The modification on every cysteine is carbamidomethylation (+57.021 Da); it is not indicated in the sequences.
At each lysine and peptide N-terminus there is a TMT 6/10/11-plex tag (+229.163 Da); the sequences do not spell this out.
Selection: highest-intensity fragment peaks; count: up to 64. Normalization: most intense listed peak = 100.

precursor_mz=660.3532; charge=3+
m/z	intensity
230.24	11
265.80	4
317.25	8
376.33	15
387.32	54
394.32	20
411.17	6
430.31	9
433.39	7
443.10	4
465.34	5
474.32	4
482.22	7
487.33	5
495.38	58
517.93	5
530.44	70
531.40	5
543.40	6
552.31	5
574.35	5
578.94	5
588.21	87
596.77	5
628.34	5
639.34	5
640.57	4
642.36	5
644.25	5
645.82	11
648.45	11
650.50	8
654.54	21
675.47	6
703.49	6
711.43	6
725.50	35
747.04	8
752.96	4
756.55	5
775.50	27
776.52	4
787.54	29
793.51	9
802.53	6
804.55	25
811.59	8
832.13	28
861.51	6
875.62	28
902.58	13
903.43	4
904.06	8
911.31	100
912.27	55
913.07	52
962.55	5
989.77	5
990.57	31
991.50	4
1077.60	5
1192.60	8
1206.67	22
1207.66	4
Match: SLGSTEGESESRPGK - confident
Modified residues: only the fixed ones | Elemental formula: C76[13C]8H141N21[15N]2O31 | Theoretical neutral mass: 1978.0373 Da | Matched intensity: 57% | Cleavages seen: 13 of 14 | Taxon: Homo sapiens
Peak labels:
ion	m/z
y3^2	265.80
b1	317.25
y1	376.33
y5^2	387.32
b2	430.31
y2	433.39
b3	487.33
y7^2	495.38
y3	530.44
y3 iso1	531.40
b4	574.35
y9^2	588.21
precursor-18^3	654.54
b5	675.47
y11^2	703.49
b12^2	725.50
y12^2	747.04
y5-17	756.55
y13^2	775.50
b14-18^2	793.51
b14^2	802.53
b6	804.55
y14^2	832.13
b7	861.51
y6	902.58
y6 iso1	903.43
b8	990.57
b8 iso1	991.50
b9	1077.60
b10	1206.67
b10 iso1	1207.66

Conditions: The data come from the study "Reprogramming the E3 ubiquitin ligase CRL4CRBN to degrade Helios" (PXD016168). The sample comes from Homo sapiens. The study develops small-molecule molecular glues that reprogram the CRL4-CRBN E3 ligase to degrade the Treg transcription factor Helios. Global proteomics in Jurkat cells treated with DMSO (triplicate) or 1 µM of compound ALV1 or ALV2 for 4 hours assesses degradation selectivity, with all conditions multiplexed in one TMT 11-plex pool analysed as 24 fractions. Sample conditions: run type: fraction series; strain: Jurkat; material: cells; health: T-cell acute lymphoblastic leukemia cell line; time: 4 hours; tmt channels: vehicle (DMSO) x3, ALV1 1 µM, ALV2 1 µM; fraction: 15. Proteins were subjected to digestion with trypsin. Precursors were fragmented using CID; instrument: Orbitrap Fusion Lumos. Fragment tolerance: 0.5 m/z.